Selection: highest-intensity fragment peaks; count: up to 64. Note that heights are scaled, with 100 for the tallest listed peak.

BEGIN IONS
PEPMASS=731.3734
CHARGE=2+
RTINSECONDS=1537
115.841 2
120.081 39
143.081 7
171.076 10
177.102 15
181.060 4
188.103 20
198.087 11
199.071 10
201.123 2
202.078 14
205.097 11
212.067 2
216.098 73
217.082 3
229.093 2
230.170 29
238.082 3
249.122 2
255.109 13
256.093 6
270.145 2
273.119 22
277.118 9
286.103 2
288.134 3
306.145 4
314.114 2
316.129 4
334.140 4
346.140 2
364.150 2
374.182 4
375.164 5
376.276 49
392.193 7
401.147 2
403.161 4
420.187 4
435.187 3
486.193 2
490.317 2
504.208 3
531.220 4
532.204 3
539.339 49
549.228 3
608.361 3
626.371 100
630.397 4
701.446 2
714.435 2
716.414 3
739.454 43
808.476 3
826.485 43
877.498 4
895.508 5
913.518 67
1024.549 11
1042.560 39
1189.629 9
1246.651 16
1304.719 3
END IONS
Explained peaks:
ion	m/z
y1	376.276
y2	539.339
y3	626.371
y4	739.454
y5	826.485
y6	913.518
y7	1042.560
y8	1189.629
y9	1246.651
b2	216.098
b3	273.119
b4	420.187
b5	549.228
y3-H2O	608.361
y5-H2O	808.476
y6-H2O	895.508
y7-H2O	1024.549
b2-H2O	198.087
b2-NH3	199.071
b3-H2O	255.109
b3-NH3	256.093
b4-NH3	403.161
b5-H2O	531.220
b5-NH3	532.204
a2	188.103
a4	392.193
GF-CO internal	177.102
SL internal	201.123
GF internal	205.097
ES internal	217.082
FE-CO internal	249.122
FE internal	277.118
TGF-H2O internal	288.134
TGF internal	306.145
GFE-H2O internal	316.129
GFE internal	334.140
FES-H2O internal	346.140
FES internal	364.150
TGFE internal	435.187
immonium F	120.081
whole tag	230.170
Leading candidate: NTGFESSLSYK[TMT6plex] (very high, 99%)
Modifications: a TMT 6/10/11-plex tag on K11 | Molecular formula: C62[13C]4H101N14[15N]O22 | Error: -1.9 ppm | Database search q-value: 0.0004 | Observed mass: 1460.732 Da | Stretches of unproven order: N1-T2

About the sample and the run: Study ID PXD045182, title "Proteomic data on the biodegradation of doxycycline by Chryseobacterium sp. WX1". Species sampled: Chryseobacterium sp. P567. Experimental condition: strain: WX1; material: cells; time: 24 h; medium: doxycycline degradation medium. Digestion: trypsin. Setup: Orbitrap Exploris 480, HCD.